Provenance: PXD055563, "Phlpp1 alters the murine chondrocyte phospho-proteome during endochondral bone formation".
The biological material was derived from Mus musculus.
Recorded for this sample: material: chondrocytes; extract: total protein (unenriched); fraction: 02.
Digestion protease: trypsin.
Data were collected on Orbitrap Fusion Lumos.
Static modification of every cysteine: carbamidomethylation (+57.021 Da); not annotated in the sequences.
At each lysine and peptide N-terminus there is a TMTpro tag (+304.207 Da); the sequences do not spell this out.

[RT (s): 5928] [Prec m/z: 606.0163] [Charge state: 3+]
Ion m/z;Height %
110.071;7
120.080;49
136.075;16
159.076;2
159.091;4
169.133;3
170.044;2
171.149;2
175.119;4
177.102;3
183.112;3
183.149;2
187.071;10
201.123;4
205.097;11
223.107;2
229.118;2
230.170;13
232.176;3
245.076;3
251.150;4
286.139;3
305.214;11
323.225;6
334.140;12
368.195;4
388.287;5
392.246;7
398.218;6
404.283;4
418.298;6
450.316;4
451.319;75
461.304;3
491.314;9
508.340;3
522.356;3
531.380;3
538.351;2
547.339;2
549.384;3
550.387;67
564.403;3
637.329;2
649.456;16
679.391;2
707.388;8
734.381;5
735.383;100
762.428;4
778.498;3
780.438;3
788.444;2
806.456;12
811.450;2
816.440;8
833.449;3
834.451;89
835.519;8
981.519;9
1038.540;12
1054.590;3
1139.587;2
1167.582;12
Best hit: SVDEVFGEVVK 0.99
Mods: only the fixed ones; Elemental formula: C70[13C]14H136N14[15N]4O25; Matched intensity: 79%; From protein: UMP-CMP kinase (Cmpk1, Q9DBP5)
Ion assignments: [(120.080, "imm(F)"), (159.076, "int. GE-CO"), (177.102, "int. FG-CO"), (187.071, "int. GE"), (201.123, "int. EV-CO"), (205.097, "int. FG"), (229.118, "int. EV"), (245.076, "int. DE"), (286.139, "int. GEV"), (305.214, "intact tag"), (334.140, "int. FGE"), (392.246, "b1"), (451.319, "y1"), (491.314, "b2"), (550.387, "y2"), (649.456, "y3"), (707.388, "a4"), (735.383, "b4"), (778.498, "y4"), (806.456, "a5"), (816.440, "b5-H2O"), (834.451, "b5"), (835.519, "y5"), (981.519, "b6"), (1038.540, "b7"), (1139.587, "a8"), (1167.582, "b8")]